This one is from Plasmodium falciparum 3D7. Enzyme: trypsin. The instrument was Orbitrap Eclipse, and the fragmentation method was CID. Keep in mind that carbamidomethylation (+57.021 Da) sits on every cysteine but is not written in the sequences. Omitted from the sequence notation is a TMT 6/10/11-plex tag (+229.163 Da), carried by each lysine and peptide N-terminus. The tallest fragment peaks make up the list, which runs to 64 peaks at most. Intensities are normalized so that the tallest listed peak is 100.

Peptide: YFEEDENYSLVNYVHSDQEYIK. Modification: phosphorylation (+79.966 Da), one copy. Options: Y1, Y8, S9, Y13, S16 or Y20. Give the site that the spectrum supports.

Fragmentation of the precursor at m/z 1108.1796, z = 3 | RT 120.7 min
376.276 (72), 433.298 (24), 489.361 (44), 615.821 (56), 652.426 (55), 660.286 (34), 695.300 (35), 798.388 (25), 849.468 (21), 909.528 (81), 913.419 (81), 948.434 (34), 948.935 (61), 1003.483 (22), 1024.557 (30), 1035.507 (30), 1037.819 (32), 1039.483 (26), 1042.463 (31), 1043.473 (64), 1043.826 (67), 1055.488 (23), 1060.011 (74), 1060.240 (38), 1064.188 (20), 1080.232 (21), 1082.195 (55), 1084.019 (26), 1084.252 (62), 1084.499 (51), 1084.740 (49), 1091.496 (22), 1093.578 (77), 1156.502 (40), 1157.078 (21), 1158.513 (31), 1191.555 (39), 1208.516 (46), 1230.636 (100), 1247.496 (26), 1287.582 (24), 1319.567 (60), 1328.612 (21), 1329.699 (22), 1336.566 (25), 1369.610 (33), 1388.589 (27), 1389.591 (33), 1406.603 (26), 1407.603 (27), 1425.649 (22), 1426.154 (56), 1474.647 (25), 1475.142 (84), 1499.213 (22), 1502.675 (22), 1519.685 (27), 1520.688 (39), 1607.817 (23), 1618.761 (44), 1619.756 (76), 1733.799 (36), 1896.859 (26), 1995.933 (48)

site: S16 | peptide: YFEEDENYSLVNYVHS[+79.9663]DQEYIK. y7 at 1191.555 and y8 at 1328.612 can be matched with the modification on S16, but not with it on Y13. Judged by y3 at 652.426, y5 at 909.528 and y6 at 1024.557, the fit is to S16 and not to Y20. For y7 at 1191.555, b10 at 1519.685 and b11 at 1618.761, S16 gives a match and placement on S9 gives none.

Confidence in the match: 99%
Annotation: {"y1": 376.276, "y2": 489.361, "y8-H3PO4²⁺": 615.821, "y3": 652.426, "b4": 798.388, "y5": 909.528, "b5": 913.419, "y6": 1024.557, "b6": 1042.463, "y15²⁺": 1084.019, "y7-H3PO4": 1093.578, "b7": 1156.502, "b17-H3PO4²⁺": 1158.513, "y7": 1191.555, "y8-H3PO4": 1230.636, "b8": 1319.567, "y8": 1328.612, "y9-H3PO4": 1329.699, "b9-H2O": 1388.589, "b9-H2O M+1": 1389.591, "b9": 1406.603, "b9 M+1": 1407.603, "b10": 1519.685, "b10 M+1": 1520.688, "b11": 1618.761, "b11 M+1": 1619.756}